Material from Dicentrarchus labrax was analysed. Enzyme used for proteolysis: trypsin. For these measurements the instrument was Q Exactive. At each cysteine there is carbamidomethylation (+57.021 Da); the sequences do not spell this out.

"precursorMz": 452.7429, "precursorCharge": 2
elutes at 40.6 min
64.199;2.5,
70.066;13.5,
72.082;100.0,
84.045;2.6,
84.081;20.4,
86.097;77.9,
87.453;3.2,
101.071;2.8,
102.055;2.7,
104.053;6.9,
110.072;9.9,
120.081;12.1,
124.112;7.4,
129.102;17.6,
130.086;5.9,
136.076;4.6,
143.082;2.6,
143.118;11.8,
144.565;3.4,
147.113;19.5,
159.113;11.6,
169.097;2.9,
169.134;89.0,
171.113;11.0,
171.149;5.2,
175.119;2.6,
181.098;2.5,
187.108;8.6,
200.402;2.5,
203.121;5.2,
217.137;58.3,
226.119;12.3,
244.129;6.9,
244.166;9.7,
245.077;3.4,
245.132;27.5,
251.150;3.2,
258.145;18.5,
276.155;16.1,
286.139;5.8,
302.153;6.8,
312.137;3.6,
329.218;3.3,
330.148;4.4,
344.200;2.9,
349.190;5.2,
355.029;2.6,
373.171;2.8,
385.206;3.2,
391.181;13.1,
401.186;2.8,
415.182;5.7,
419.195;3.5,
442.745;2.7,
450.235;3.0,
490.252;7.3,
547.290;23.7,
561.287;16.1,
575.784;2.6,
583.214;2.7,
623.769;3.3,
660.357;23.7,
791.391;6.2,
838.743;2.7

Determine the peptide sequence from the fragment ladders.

Converting the precursor at m/z 452.7429 (2+) to neutral mass gives 903.471 Da.

The y ladder begins at 19.018 (water plus a proton) and is read from the C-terminus:
y1 147.113: +128.095 = K
y2 276.155: +129.042 = E
y3 391.181: +115.026 = D
y4 490.252: +99.071 = V
y5 561.287: +71.035 = A
y6 660.357: +99.070 = V
y7 791.391: +131.034 = M
Subtract the last y ion from the whole peptide (MH+): 113.09 = L/I

Here is the b series, read from the N-terminus and starting from a proton (1.007):
b2 245.132: +244.125 = a gap, perhaps F + P, or L/I + M
b3 344.200: +99.068 = V

This spectrum was matched to LMVAVDEK, which has a computed mass of 903.474 Da. These steps cannot tell L from I.

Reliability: very high
Peak identities: y1 = 147.11, y2 = 276.16, y3 = 391.18, y4 = 490.25, y5 = 561.29, y6 = 660.36, y7 = 791.39, b2 = 245.13, b3 = 344.20, y1-H2O = 129.10, y1-NH3 = 130.09, y2-H2O = 258.15, y3-H2O = 373.17, a2 = 217.14, int. VA-CO = 143.12, int. VA = 171.11, int. DE = 245.08, int. AVD = 286.14, int. MVA = 302.15, int. VAVD = 385.21, int. AVDE = 415.18, immonium V = 72.08, immonium E-H2O = 84.05, immonium K-NH3 = 84.08, immonium L/I = 86.10, immonium E = 102.06, immonium M = 104.05